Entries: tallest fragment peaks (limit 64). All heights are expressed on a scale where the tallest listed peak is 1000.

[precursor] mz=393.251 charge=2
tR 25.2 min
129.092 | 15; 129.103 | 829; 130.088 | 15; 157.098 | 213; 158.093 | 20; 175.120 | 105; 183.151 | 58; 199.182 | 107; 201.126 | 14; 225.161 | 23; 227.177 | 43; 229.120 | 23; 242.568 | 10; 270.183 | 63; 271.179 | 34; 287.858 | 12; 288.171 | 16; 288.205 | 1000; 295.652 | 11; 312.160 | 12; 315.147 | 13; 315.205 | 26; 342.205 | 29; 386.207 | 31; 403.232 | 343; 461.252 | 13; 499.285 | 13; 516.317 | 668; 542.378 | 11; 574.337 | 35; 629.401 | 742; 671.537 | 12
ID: GVILDLR (firm)
Calculated monoisotopic mass: 784.4807 Da; Matched intensity: 94%; Backbone bonds with an ion: 5 of 6; Precursor neutral mass: 784.487 Da
Fragment ions: 288.205 y2, 129.103 a2, 629.401 y5, 516.317 y4, 403.232 y3, 157.098 b2, 199.182 IL-CO internal, 175.120 y1, 270.183 b3, 227.177 IL internal, 271.179 y2-NH3, 386.207 y3-NH3, 342.205 ILD internal, 315.205 y5++, 229.120 LD internal, 158.093 y1-NH3, 201.126 LD-CO internal, 499.285 y4-NH3

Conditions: The sample: material: cells; genotype: wild type; treatment: electron donor: ethanol; dose: 20 mM; medium: sulfate basal medium with cobalt and vitamin B12; time: mid-exponential phase. The peptides result from digestion with trypsin. Peptides were fragmented with HCD and the spectra were recorded on Orbitrap Exploris 480.